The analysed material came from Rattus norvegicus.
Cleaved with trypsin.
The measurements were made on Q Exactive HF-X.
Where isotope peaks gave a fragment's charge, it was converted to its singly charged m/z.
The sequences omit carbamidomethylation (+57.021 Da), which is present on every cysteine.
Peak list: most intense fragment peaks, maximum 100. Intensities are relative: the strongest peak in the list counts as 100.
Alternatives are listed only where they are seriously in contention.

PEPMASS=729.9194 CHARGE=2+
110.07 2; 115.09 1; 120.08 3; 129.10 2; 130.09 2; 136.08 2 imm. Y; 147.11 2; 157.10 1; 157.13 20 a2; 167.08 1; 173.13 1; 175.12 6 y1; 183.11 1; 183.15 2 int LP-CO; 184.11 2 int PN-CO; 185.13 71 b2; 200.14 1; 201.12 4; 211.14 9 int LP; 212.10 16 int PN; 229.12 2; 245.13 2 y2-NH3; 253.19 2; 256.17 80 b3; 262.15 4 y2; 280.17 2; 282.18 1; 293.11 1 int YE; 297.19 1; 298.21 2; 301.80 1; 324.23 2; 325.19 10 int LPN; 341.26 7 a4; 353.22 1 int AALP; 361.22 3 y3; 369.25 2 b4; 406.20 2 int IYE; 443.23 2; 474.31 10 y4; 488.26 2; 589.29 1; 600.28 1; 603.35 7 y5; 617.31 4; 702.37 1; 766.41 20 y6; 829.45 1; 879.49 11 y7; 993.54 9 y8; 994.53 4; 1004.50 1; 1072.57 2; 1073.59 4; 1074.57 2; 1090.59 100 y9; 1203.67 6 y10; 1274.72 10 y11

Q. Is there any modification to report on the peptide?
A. No, none to report.

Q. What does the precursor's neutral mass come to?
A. That works out to 1457.824 Da: (m/z − 1.00728) × 2.

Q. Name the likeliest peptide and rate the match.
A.
1) LAALPNIYELVSR	near certain, 99%